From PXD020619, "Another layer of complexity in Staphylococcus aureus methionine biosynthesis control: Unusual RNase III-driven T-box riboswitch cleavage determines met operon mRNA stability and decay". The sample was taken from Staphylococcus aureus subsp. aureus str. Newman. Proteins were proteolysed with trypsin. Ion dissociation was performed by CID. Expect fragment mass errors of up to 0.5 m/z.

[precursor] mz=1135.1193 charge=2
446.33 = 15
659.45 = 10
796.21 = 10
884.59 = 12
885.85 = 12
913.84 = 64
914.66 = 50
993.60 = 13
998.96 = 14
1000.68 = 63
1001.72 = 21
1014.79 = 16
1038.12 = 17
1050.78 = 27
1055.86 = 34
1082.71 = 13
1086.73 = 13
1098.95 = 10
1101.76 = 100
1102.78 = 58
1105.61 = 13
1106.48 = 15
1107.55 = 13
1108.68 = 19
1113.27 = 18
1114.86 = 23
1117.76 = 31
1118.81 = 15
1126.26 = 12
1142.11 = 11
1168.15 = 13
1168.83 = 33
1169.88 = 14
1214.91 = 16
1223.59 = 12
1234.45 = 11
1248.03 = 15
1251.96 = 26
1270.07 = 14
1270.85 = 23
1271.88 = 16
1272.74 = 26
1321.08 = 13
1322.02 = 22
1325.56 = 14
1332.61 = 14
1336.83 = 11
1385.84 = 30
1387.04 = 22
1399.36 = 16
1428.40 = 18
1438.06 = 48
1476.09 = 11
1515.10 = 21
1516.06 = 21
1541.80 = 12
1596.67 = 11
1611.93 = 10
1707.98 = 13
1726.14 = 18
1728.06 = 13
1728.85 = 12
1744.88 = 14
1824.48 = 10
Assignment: (+57.02)-ALGLITEENGITSPSAIVGLEK (prob. 65%)
Measured neutral mass: 2268.224 Da
Annotated peaks: [(446.33, "y4"), (884.59, "b8"), (913.84, "y9"), (1000.68, "y10"), (1001.72, "y10 13C"), (1014.79, "y20^2"), (1055.86, "b10"), (1101.76, "y11"), (1102.78, "y11 13C"), (1126.26, "precursor-H2O^2"), (1168.83, "b11"), (1169.88, "b11 13C"), (1214.91, "y12"), (1251.96, "b12-H2O"), (1385.84, "y14"), (1515.10, "y15"), (1516.06, "y15 13C"), (1611.93, "b16"), (1707.98, "b17-NH3"), (1728.06, "y17-NH3"), (1744.88, "y17")]